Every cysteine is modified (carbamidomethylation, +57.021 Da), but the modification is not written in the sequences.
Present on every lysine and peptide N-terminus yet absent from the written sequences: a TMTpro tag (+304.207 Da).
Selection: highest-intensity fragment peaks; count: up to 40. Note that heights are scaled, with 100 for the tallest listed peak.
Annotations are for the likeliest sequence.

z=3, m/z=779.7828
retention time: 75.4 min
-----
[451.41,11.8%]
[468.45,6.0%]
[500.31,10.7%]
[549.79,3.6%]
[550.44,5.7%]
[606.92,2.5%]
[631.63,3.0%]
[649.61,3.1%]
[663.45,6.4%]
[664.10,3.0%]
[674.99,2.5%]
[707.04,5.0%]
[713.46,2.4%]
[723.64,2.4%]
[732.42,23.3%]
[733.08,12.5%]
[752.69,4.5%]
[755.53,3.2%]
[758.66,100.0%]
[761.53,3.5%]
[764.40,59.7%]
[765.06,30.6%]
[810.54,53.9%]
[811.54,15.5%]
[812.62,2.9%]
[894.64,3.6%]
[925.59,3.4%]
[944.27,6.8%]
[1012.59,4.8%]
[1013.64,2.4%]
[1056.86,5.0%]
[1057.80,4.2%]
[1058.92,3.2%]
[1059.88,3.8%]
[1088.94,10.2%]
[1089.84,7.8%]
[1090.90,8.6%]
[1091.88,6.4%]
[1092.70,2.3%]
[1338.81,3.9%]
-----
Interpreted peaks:
* 451.41 = y1 +K
* 550.44 = y2 +V
* 713.46 = y3 +Y
* 810.54 = y4 +P
* 925.59 = y5 +D
* 1012.59 = y6 +S
* 1338.81 = y10
* 500.31 = b3++ +KM(ox)D
* 606.92 = b6++ +VGG
* 663.45 = b7++ +L
* 707.04 = b8++ +S
* 764.40 = b9++ +D
* 894.64 = b11++ +PY
* 944.27 = b12++ +V
* 755.53 = b9-H2O++
* 811.54 = y4 13C
* 1013.64 = y6 13C
Proposed peptide: KM(ox)DVGGLSDPYVK 99%
Elemental formula: C86[13C]21H176N18[15N]6O30S
Share of listed intensity explained: 44%
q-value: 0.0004
Measured neutral mass: 2336.327 Da
Residues whose order the peaks leave open: K1-D3, V4-G6

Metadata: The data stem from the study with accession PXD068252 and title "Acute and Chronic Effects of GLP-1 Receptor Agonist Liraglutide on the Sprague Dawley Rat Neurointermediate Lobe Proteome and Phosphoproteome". The sample derives from Rattus norvegicus. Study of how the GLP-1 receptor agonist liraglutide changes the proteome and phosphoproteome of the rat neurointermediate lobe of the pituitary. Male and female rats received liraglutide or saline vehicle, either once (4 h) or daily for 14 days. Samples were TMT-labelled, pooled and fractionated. Trypsin digestion, TMTpro 16-plex labelling, high pH reversed-phase fractionation (20 fractions), optional TiO2/FeNTA phosphopeptide enrichment, nano-LC-MS/MS on Orbitrap Fusion Lumos. Sample details: material: neurointermediate lobe of pituitary; strain: Sprague Dawley; fraction: 10. Digestion was done with trypsin. Instrument used: Orbitrap Fusion Lumos. Fragmentation used: CID. Fragment masses are of low resolution, good to about 0.5 m/z.